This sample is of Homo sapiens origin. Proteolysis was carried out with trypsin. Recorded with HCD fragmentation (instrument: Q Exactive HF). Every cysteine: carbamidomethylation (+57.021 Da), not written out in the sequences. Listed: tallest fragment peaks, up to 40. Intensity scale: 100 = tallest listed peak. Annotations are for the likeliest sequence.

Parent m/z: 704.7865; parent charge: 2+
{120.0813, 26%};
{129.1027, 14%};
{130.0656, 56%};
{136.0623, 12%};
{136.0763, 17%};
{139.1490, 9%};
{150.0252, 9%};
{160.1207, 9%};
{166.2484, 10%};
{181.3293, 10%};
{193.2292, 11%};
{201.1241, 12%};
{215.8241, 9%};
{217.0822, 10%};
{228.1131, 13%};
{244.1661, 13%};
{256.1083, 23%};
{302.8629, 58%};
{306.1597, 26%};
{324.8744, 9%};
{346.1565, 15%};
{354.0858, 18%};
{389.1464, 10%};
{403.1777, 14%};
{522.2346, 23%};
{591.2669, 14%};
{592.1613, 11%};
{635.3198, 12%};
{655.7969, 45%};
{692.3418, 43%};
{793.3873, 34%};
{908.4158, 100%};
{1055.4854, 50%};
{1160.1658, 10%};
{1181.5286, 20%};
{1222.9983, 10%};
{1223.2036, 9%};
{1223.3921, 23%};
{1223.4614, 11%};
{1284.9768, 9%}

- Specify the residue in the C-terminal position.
  Residue: arginine (R).

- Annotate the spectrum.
  y8 908.4158
y9 1055.4854
parent-H3PO4++ 655.7969
y6 692.3418
y7 793.3873
immonium F 120.0813
y2 306.1597
b2-H3PO4 256.1083
y4 522.2346
b2 354.0858
b3-H3PO4 403.1777
y5 635.3198
int. LS 201.1241
int. DT 217.0822

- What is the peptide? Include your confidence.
  S(ph)WFDTGLSEMR
Chance of being right: 99%

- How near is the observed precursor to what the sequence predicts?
  The expected m/z is 704.7838, making the error +3.9 ppm.

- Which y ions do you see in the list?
  y2, y4, y5, y6, y7, y8 and y9.

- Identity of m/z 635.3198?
  Identity of m/z 635.3198: y5 - the last 5 residues (LSEMR), charge 1+.

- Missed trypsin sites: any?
  Count: 0.